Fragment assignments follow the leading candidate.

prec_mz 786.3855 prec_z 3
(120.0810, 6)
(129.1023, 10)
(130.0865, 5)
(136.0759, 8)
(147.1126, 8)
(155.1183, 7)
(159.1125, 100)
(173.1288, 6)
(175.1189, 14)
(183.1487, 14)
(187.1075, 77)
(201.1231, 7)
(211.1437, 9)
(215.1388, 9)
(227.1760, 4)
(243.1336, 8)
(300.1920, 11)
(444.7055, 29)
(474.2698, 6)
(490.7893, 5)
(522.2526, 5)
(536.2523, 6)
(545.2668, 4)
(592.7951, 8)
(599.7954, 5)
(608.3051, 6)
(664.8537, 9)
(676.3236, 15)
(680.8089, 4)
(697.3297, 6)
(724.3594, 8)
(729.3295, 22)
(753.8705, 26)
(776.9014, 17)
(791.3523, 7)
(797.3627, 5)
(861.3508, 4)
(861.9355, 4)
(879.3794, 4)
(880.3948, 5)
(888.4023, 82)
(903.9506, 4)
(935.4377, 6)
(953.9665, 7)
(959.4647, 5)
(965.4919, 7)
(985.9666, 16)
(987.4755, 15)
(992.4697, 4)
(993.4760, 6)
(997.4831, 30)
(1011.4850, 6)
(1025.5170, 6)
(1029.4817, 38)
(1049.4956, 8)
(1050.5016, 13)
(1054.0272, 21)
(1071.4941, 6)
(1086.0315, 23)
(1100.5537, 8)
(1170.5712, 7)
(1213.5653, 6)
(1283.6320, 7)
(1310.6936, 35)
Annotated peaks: 175.12 [y1 +R], 474.27 [y4 +EVA], 676.32 [y6 +SD], 791.35 [y7 +D], 888.40 [y8 +P], 444.71 [y8(2+)], 987.48 [y9 +V], 1100.55 [y10 +L], 1310.69 [y12 +PL], 861.94 [y15(2+) +M[Oxidation]QH], 935.44 [y16(2+) +M[Oxidation]], 985.97 [y17(2+) +T], 1029.48 [y18(2+) +S], 1086.03 [y19(2+) +L], 187.11 [b2 +SV], 300.19 [b3 +L], 953.97 [y17-CH4SO(2+)], 997.48 [y18-CH4SO(2+)], 1054.03 [y19-CH4SO(2+)], 159.11 [a2], 173.13 [internal LS-CO], 183.15 [internal PL-CO], 201.12 [internal LS], 211.14 [internal PL], 227.18 [internal LL]
Assignment: SVLSTM[Oxidation]M[Oxidation]QHPLLVPDSDEVAR (confident)
Modifications: oxidation on M6 and oxidation on M7
Chemical formula: C99H165N27O35S2
Error: -2.4 ppm
Matched intensity: 66%
Bonds covered: 13 of 20
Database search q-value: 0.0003
Protein: Uncharacterized protein (Mp_5g06020, A0AAF6BFF6)
Protein positions: 85-105
Measured neutral mass: 2356.135 Da
Order not fixed by the main ion series: S1-V2, M7-H9, P10-L11, S16-D17, E18-A20

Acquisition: Sample: Marchantia polymorpha. Conditions of this sample: run type: fraction series; material: thallus with rhizoids; pooled conditions: Tak-1, Tak-2, Mpfer-1, Mpmri-1; extract: strong cation exchange fractionation; fraction: SCX fraction 7. Digestion of the proteins employed trypsin. Instrument = Q Exactive Plus; fragmentation = HCD.